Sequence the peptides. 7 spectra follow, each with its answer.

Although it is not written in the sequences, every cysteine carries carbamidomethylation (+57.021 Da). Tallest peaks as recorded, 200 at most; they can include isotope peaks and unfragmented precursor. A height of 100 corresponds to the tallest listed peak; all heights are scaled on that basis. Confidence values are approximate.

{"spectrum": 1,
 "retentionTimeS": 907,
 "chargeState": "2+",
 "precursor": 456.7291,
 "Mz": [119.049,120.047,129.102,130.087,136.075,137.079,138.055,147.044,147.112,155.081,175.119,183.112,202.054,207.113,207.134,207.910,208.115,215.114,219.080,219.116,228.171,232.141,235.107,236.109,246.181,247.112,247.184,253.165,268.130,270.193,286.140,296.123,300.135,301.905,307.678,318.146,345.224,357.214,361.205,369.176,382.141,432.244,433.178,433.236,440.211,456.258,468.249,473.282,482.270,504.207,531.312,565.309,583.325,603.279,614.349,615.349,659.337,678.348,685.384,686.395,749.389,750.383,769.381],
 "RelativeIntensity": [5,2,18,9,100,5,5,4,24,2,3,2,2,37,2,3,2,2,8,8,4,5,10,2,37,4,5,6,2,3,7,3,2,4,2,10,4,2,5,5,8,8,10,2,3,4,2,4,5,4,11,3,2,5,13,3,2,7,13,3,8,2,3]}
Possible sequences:
- YAM(ox)VADVK | high
Fragment assignments: 129.102 = y1-H2O+, 130.087 = y1-NH3+, 136.075 = imm(Y), 137.079 = imm(Y) M+1, 147.112 = y1+, 207.113 = a2+, 208.115 = a2+ M+1, 219.080 = internal-AM(ox), 219.116 = internal-M(ox)V-CO, 228.171 = y2-H2O+, 235.107 = b2+, 236.109 = b2+ M+1, 246.181 = y2+, 247.112 = internal-M(ox)V, 247.184 = y2+ M+1, 286.140 = internal-VAD, 318.146 = b3-CH4SO+, 361.205 = y3+, 382.141 = b3+, 432.244 = y4+, 433.178 = internal-M(ox)VAD, 531.312 = y5+, 603.279 = b6-CH4SO+, 614.349 = y6-CH4SO+, 615.349 = y6-CH4SO+ M+1, 678.348 = y6+, 685.384 = y7-CH4SO+, 749.389 = y7+

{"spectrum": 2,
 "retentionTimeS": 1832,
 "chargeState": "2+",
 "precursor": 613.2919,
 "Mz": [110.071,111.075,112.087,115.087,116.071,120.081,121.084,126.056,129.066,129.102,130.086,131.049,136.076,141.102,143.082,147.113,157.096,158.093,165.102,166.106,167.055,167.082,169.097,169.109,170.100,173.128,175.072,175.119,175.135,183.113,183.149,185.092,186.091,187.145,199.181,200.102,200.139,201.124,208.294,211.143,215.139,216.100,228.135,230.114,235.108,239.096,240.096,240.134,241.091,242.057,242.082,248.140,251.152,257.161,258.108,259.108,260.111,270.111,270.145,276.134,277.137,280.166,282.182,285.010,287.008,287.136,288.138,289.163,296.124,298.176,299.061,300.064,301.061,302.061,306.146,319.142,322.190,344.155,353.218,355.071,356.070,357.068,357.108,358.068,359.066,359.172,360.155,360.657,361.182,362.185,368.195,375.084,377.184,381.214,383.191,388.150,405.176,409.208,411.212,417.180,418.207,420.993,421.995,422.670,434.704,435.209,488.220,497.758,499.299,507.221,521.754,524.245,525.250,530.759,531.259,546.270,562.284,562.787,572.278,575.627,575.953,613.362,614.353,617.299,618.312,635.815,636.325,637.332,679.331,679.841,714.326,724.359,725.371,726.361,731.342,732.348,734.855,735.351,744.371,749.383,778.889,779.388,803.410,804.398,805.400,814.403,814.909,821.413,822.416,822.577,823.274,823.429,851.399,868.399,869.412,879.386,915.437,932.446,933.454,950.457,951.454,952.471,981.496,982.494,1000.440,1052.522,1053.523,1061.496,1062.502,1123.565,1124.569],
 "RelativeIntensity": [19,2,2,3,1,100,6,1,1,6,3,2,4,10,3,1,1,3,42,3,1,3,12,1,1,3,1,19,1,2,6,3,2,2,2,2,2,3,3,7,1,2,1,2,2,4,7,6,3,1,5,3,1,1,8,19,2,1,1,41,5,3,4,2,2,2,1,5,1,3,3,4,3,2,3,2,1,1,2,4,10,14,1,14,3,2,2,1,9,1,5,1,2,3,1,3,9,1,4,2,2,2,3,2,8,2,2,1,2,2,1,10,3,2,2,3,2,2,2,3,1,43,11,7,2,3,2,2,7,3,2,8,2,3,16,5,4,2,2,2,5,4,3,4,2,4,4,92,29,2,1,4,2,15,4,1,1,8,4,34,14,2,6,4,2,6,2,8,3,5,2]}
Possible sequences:
- FQEPSLYGER | fairly high
Fragment assignments: 112.087 = imm(R-NH3), 120.081 = imm(F), 121.084 = imm(F) M+1, 136.076 = imm(Y), 157.096 = internal-PS-CO, 158.093 = y1-NH3+, 167.082 = internal-PS-H2O, 173.128 = internal-SL-CO, 175.119 = y1+, 183.113 = internal-SL-H2O, 185.092 = internal-PS, 201.124 = internal-SL, 230.114 = internal-QE-CO, 240.096 = internal-QE-H2O, 248.140 = a2+, 258.108 = internal-QE, 259.108 = b2-NH3+, 260.111 = b2-NH3+ M+1, 276.134 = b2+, 277.137 = b2+ M+1, 280.166 = internal-PSL-H2O, 287.136 = y2-NH3+, 298.176 = internal-PSL, 344.155 = y3-NH3+, 361.182 = y3+, 362.185 = y3+ M+1, 377.184 = a3+, 388.150 = b3-NH3+, 405.176 = b3+, 411.212 = y7++, 507.221 = y4-NH3+, 524.245 = y4+, 525.250 = y4+ M+1, 530.759 = y9-H2O++, 531.259 = y9-H2O++ M+1, 637.332 = y5+, 724.359 = y6+, 803.410 = y7-H2O+, 821.413 = y7+, 822.416 = y7+ M+1, 932.446 = y8-H2O+, 933.454 = y8-H2O+ M+1, 950.457 = y8+, 951.454 = y8+ M+1, 1061.496 = y9-NH3+, 1062.502 = y9-NH3+ M+1

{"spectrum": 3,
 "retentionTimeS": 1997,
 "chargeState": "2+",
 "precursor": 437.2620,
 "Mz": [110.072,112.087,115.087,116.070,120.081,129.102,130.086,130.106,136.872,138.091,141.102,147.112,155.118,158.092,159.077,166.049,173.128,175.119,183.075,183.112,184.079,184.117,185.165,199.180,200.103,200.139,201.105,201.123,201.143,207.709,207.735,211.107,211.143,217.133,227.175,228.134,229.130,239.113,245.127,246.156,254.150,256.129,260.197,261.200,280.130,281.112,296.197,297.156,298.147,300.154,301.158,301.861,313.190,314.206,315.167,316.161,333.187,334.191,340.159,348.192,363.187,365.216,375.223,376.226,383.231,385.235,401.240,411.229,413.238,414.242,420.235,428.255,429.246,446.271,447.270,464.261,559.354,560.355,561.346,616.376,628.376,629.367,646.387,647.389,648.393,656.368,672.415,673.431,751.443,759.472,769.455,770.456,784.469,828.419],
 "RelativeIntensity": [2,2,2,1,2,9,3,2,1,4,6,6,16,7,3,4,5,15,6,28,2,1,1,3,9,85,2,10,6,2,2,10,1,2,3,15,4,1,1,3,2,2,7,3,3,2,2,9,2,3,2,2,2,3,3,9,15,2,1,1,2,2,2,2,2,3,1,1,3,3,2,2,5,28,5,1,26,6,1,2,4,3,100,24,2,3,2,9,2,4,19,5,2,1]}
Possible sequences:
- NLSLLSAR | high
Fragment assignments: 112.087 = imm(R-NH3), 158.092 = y1-NH3+, 159.077 = internal-SA, 173.128 = internal-LS-CO, 175.119 = y1+, 183.112 = internal-LS-H2O, 184.117 = internal-LS-H2O M+1, 199.180 = internal-LL-CO, 200.139 = a2+, 201.123 = internal-LS, 201.143 = a2+ M+1, 211.107 = b2-NH3+, 227.175 = internal-LL, 228.134 = b2+, 229.130 = y2-NH3+, 246.156 = y2+, 296.197 = internal-LSL-H2O, 297.156 = b3-H2O+, 314.206 = internal-LSL, 315.167 = b3+, 316.161 = y3-NH3+, 333.187 = y3+, 334.191 = y3+ M+1, 401.240 = internal-SLLS, 411.229 = b4-NH3+, 428.255 = b4+, 429.246 = y4-NH3+, 446.271 = y4+, 447.270 = y4+ M+1, 559.354 = y5+, 560.355 = y5+ M+1, 629.367 = y6-NH3+, 646.387 = y6+, 647.389 = y6+ M+1, 648.393 = y6+ M+2, 759.472 = y7+

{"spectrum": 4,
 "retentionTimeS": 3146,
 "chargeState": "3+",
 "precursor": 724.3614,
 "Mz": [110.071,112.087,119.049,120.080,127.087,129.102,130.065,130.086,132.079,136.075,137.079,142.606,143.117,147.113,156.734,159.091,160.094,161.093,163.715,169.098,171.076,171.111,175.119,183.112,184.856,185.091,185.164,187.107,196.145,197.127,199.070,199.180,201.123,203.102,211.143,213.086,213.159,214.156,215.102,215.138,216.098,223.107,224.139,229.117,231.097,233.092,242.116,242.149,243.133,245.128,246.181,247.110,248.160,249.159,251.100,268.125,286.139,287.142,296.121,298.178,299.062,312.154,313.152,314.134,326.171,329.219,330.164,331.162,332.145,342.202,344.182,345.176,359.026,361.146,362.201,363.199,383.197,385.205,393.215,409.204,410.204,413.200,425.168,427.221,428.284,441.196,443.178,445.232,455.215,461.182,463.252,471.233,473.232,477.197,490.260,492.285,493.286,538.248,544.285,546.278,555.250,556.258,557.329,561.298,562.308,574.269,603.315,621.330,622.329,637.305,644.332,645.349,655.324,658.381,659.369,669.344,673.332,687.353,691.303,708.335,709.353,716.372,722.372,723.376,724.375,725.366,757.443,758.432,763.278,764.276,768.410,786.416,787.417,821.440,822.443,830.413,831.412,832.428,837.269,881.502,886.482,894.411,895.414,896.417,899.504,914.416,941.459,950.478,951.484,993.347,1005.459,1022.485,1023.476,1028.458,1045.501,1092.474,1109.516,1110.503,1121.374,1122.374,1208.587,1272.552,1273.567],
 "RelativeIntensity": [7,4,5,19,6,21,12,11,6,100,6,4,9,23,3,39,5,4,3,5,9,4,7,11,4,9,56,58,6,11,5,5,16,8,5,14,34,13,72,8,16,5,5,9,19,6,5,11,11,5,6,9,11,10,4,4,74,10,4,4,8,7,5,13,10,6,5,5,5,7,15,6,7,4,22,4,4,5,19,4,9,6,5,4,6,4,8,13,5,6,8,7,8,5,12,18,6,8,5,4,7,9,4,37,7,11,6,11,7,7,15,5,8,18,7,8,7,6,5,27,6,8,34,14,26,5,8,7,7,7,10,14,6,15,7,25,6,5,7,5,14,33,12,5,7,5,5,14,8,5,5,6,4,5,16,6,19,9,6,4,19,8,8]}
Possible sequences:
- VLETTELLYSQWM(ox)AQNTK | high
Fragment assignments: 129.102 = y1-H2O+, 130.086 = y1-NH3+, 136.075 = imm(Y), 137.079 = imm(Y) M+1, 147.113 = y1+, 159.091 = imm(W), 160.094 = imm(W) M+1, 185.164 = a2+, 213.159 = b2+, 248.160 = y2+, 314.134 = internal-ETT-H2O, 326.171 = internal-LET-H2O, 332.145 = internal-ETT, 342.202 = b3+, 344.182 = internal-LET, 345.176 = y3-NH3+, 362.201 = y3+, 461.182 = internal-M(ox)AQN, 473.232 = y4-NH3+, 490.260 = y4+, 544.285 = b5+, 555.250 = y9++, 561.298 = y5+, 644.332 = y6-CH4SO+, 655.324 = b6-H2O+, 673.332 = b6+, 691.303 = y6-NH3+, 708.335 = y6+, 758.432 = a7+, 768.410 = b7-H2O+, 786.416 = b7+, 787.417 = b7+ M+1, 830.413 = y7-CH4SO+, 831.412 = y7-CH4SO+ M+1, 881.502 = b8-H2O+, 894.411 = y7+, 895.414 = y7+ M+1, 896.417 = y7+ M+2, 899.504 = b8+, 1005.459 = y8-NH3+, 1022.485 = y8+, 1045.501 = y9-CH4SO+, 1092.474 = y9-NH3+, 1109.516 = y9+, 1272.552 = y10+, 1273.567 = y10+ M+1

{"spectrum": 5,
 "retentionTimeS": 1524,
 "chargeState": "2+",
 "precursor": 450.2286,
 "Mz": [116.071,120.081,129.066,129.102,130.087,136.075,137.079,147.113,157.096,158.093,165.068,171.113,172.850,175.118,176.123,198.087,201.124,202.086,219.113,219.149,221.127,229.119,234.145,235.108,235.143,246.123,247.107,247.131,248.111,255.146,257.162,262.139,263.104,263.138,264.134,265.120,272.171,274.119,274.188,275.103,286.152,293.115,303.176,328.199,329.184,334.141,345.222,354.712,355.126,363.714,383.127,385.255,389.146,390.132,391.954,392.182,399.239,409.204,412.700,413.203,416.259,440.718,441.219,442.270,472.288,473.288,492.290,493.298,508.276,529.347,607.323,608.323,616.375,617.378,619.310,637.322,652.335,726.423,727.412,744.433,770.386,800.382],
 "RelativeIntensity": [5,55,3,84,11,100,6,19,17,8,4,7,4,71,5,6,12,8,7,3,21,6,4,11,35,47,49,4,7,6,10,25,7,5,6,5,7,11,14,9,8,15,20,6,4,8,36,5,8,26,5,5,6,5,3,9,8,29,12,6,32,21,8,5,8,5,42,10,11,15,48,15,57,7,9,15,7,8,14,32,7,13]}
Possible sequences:
- VYEVFDK | high
Fragment assignments: 120.081 = imm(F), 129.102 = y1-H2O+, 130.087 = y1-NH3+, 136.075 = imm(Y), 137.079 = imm(Y) M+1, 147.113 = y1+, 235.143 = a2+, 262.139 = y2+, 263.138 = b2+, 392.182 = b3+, 409.204 = y3+, 508.276 = y4+, 619.310 = y5-H2O+, 637.322 = y5+, 800.382 = y6+

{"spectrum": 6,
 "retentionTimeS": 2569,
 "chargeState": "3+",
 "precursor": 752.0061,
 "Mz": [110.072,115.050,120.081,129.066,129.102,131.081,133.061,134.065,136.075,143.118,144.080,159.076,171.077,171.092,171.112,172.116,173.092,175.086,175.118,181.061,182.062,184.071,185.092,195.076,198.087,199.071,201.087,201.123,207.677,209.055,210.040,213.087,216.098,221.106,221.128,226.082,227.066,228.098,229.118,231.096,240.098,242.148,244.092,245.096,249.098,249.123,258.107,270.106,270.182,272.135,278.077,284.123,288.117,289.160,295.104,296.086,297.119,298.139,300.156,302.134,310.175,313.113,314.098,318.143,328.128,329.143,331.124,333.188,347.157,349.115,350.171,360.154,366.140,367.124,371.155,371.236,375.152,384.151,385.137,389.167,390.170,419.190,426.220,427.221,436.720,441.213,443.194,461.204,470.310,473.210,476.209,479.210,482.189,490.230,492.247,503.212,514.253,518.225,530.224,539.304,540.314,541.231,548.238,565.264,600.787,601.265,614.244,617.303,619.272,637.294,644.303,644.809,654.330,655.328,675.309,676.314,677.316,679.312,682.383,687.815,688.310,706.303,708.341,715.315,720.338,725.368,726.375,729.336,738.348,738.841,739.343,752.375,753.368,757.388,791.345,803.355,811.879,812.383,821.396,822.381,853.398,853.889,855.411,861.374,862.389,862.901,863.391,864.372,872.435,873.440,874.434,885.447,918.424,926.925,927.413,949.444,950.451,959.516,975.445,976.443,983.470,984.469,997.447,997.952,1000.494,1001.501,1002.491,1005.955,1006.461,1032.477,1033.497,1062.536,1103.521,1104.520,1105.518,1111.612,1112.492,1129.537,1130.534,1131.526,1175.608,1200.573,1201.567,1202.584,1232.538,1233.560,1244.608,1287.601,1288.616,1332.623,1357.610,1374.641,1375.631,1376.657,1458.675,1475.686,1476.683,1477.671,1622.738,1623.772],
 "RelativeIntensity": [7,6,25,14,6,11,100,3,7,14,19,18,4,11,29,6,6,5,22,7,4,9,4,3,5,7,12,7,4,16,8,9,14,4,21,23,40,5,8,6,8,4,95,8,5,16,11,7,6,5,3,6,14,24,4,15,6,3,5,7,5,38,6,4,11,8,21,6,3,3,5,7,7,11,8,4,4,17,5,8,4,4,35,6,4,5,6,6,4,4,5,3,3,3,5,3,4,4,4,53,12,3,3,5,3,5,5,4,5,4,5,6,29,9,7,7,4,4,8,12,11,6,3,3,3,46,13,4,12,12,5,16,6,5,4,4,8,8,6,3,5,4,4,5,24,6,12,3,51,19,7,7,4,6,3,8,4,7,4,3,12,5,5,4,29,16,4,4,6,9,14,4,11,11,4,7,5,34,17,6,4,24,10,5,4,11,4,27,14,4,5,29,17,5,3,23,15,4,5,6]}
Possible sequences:
- DQSAETFTSSAEQFADLHNR | high
Fragment assignments: 110.072 = imm(H), 120.081 = imm(F), 131.081 = internal-SA-CO, 159.076 = internal-SA, 173.092 = internal-AE-CO, 175.118 = y1+, 201.087 = internal-AE, 201.123 = internal-DL-CO, 213.087 = internal-ET-H2O, 216.098 = a2+, 221.128 = internal-TF-CO, 226.082 = b2-H2O+, 227.066 = b2-NH3+, 229.118 = internal-DL, 231.096 = internal-ET, 240.098 = internal-EQ-H2O, 244.092 = b2+, 245.096 = b2+ M+1, 249.123 = internal-TF, 258.107 = internal-EQ, 270.106 = internal-SAE-H2O, 272.135 = y2-NH3+, 284.123 = internal-AET-H2O, 288.117 = internal-SAE, 289.160 = y2+, 300.156 = internal-ADL, 302.134 = internal-AET, 313.113 = b3-H2O+, 314.098 = b3-NH3+, 329.143 = internal-AEQ, 331.124 = b3+, 347.157 = internal-TSSA, 350.171 = internal-TFT, 375.152 = internal-SSAE, 384.151 = b4-H2O+, 385.137 = b4-NH3+, 389.167 = internal-SAET, 390.170 = internal-SAET M+1, 426.220 = y3+, 427.221 = y3+ M+1, 436.720 = y7++, 476.209 = internal-AEQF, 479.210 = internal-ETFT, 539.304 = y4+, 600.787 = y10++, 614.244 = b6-H2O+, 644.303 = y11++, 644.809 = y11++ M+1, 654.330 = y5+, 655.328 = y5+ M+1, 679.312 = y12-NH3++, 708.341 = y6-NH3+, 725.368 = y6+, 726.375 = y6+ M+1, 729.336 = y13-H2O++, 738.348 = y13++, 811.879 = y14++, 812.383 = y14++ M+1, 853.398 = y15-H2O++, 853.889 = y15-NH3++, 855.411 = y7-NH3+, 872.435 = y7+, 873.440 = y7+ M+1, 926.925 = y16++, 983.470 = y8-NH3+, 984.469 = y8-NH3+ M+1, 997.447 = y18-NH3++, 997.952 = y18-NH3++ M+1, 1000.494 = y8+, 1001.501 = y8+ M+1, 1005.955 = y18++, 1006.461 = y18++ M+1, 1129.537 = y9+, 1130.534 = y9+ M+1, 1200.573 = y10+, 1201.567 = y10+ M+1, 1287.601 = y11+, 1357.610 = y12-NH3+, 1374.641 = y12+, 1475.686 = y13+, 1476.683 = y13+ M+1, 1622.738 = y14+

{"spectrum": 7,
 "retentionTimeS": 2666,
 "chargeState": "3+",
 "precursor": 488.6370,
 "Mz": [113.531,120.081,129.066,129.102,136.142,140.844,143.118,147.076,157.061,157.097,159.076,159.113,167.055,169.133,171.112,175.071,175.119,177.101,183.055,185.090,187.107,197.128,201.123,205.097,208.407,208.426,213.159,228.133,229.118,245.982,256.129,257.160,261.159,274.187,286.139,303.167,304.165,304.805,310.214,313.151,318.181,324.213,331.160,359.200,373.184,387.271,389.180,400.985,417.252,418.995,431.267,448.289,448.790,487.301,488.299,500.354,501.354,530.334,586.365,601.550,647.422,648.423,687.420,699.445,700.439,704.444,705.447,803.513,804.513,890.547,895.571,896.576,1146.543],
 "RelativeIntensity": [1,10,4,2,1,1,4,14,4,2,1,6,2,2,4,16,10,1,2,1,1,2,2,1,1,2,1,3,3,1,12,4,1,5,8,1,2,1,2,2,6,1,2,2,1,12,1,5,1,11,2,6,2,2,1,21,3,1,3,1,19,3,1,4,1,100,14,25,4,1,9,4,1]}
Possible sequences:
- VADLGLPVIVKPSR | fairly high
Fragment assignments: 143.118 = a2+, 171.112 = b2+, 175.119 = y1+, 286.139 = b3+, 359.200 = y3+, 448.289 = y8++, 448.790 = y8++ M+1, 586.365 = y5+, 699.445 = y6+, 895.571 = y8+, 896.576 = y8+ M+1

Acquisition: Peptides were generated by digestion with trypsin. Fragmentation by HCD; spectra measured on Q Exactive.